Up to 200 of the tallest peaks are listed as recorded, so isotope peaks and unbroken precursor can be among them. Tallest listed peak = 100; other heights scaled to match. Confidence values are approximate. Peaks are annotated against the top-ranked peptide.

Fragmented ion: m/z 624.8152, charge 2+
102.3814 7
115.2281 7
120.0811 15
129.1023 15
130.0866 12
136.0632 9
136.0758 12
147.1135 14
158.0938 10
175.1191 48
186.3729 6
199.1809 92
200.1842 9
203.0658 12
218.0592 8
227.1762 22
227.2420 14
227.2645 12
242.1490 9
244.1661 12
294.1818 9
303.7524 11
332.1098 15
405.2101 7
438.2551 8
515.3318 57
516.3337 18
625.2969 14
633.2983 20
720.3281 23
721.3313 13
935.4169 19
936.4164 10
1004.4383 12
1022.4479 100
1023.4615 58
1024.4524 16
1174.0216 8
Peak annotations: {"158.0938": "y1-NH3", "175.1191": "y1", "199.1809": "a2", "200.1842": "a2 iso1", "227.1762": "b2", "633.2983": "y6", "720.3281": "y7", "721.3313": "y7 iso1", "935.4169": "y10", "936.4164": "y10 iso1", "1004.4383": "y11-H2O", "1022.4479": "y11"}
Candidates:
1) IISGGTSGSNAER - high, 90%
Modified residues: none | Calculated mass: 1247.6106 Da | Precursor mass error: +4.2 ppm | Protein: SAXO downstream of blistered (Sdb, A1Z9M5) | Position in protein: 3879-3891 | Observed mass: 1247.616 Da | Residues whose order the peaks leave open: G4-T6, G8-E12

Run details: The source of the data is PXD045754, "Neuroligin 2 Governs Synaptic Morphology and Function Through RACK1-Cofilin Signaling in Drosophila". Material from Drosophila melanogaster was analysed. Sample conditions: extract: affinity pull-down. Digest: trypsin. The instrument was Q Exactive, and the fragmentation method was HCD.